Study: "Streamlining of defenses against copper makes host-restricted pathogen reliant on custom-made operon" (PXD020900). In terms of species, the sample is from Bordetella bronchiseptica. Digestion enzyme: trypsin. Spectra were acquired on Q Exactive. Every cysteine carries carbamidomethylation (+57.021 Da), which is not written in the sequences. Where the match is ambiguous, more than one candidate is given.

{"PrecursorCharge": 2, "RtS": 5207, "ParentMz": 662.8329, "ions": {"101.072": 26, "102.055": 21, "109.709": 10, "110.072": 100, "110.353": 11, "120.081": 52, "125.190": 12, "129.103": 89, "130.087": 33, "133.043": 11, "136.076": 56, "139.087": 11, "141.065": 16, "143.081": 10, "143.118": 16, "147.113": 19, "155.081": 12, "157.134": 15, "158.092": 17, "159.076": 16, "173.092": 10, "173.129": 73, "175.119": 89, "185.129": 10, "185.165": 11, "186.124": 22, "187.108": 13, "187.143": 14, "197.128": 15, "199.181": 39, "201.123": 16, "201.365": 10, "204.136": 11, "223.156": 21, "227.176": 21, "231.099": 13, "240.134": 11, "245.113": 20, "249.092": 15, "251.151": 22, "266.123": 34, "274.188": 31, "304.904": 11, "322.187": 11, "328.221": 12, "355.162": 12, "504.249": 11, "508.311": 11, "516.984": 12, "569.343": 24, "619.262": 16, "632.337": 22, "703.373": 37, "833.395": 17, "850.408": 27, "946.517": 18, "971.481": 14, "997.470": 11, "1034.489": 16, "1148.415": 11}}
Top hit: IITM(ox)M(ox)AGAESIR
Certainty: 99%
Mods: oxidation on M4 and oxidation on M5 | Elemental formula: C54H97N15O19S2 | Bond coverage: 6 of 11 | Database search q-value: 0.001 | Species: Bordetella bronchiseptica
Labelled peaks: Imm-E = 102.055; y1-NH3 = 158.092; y1 = 175.119; a2 = 199.181; b2 = 227.176; b3 = 328.221; y6 = 632.337; y7 = 703.373; y8 = 850.408; y10-CH4SO = 1034.489